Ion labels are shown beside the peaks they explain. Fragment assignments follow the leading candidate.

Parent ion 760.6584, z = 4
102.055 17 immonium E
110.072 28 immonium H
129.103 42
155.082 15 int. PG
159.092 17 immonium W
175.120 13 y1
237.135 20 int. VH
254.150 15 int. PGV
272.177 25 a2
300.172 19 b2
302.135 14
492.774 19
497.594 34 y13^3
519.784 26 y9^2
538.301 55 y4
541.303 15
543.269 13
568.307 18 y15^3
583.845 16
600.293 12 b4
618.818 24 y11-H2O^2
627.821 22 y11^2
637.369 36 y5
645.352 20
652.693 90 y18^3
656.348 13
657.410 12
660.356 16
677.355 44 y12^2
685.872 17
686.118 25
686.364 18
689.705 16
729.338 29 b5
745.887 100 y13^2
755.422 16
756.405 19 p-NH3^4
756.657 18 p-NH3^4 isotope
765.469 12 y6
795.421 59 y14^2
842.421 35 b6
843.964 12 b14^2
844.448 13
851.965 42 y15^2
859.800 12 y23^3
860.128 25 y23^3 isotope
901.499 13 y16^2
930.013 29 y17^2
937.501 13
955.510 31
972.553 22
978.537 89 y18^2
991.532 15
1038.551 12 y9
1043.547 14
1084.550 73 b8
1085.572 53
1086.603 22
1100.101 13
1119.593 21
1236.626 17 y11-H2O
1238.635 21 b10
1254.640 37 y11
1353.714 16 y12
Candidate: WLYHEIVE[+14.0157]PGVLVHVSETGDKVYTVR
Chance of being right: 65%
Measured neutral mass: 3038.604 Da

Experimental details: The analysed material came from Desulfofundulus sp. TPOSR. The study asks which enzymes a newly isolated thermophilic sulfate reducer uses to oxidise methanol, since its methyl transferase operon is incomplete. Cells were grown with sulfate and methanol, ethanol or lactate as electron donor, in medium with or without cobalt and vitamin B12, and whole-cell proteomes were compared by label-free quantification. Conditions of this sample: strain: TPOSR (DSM 110707); genome: GCF_011393055.1; material: cells; treatment: lactate (20 mM) as electron donor; time: mid-exponential phase. The digestion used trypsin. Spectra were acquired by HCD fragmentation; the instrument was Orbitrap Exploris 480.